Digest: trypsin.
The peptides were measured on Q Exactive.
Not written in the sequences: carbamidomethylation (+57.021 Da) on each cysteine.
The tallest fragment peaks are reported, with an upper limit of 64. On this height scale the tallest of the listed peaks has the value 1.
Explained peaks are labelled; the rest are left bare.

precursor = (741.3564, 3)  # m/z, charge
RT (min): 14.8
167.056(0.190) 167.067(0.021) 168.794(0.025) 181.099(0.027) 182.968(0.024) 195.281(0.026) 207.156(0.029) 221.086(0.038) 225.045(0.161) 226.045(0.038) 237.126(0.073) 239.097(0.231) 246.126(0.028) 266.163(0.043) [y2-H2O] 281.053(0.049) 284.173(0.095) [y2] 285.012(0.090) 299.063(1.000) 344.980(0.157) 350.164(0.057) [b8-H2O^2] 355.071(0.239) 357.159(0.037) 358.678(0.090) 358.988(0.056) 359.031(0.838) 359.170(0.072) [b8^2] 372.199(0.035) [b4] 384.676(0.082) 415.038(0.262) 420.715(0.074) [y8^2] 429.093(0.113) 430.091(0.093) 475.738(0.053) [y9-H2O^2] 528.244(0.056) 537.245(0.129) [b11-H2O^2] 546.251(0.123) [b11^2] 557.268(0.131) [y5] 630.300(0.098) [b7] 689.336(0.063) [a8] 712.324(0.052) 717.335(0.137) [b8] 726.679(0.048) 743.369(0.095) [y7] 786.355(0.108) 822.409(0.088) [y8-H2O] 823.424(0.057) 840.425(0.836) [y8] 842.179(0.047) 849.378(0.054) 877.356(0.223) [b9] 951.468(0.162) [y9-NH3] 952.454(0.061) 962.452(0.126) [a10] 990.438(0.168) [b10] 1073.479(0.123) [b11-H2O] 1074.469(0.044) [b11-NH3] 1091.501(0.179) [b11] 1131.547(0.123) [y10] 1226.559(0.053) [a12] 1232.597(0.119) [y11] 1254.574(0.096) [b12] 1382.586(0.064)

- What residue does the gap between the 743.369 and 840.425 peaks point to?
  The spacing of 97.056 matches proline (P), whose residue mass is 97.053.

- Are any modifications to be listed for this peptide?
  None to report.

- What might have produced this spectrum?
    RAGSSGNSCITYQPSVSGEHK: 99%

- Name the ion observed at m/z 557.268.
  The signal at m/z 557.268 is annotated y5: the last 5 residues (SGEHK), charge 1+.

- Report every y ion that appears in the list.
  y2, y5, y7, y8, y10 and y11.